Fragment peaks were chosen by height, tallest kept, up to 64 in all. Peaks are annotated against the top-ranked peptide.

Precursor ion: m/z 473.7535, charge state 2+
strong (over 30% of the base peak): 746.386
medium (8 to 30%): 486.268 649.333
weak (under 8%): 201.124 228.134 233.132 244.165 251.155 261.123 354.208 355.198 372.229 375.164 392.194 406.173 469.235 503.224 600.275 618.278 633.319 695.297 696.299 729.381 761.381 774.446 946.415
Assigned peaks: y(2) +PK = 244.165, y(3) +Q = 372.229, y(4) +N = 486.268, y(5) +Y = 649.333, y(6) +P = 746.386, b(2) +SI = 201.124, y(3)-NH3 = 355.198, int. PY = 261.123, int. PYN = 375.164, int. YNQ = 406.173, int. PYNQ = 503.224, int. PYNQP = 600.275
Proposed peptide: SIPYNQPK
Confidence: confident
Mods: none | Formula: C43H67N11O13 | Precursor mass error: +0.5 ppm | Cleavages seen: 5 of 7 | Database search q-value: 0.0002 | Neutral mass: 945.492 Da

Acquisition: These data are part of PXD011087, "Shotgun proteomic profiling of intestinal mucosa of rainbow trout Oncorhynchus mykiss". The sample material stems from Oncorhynchus mykiss. The sample: material: posterior intestinal mucosa; treatment: Yersinia ruckeri biotype 2 (A7959-11) bath exposure; time: 3 days post exposure; extract: FASP tryptic digest. Cleaved with trypsin. The spectra were recorded on TripleTOF 5600.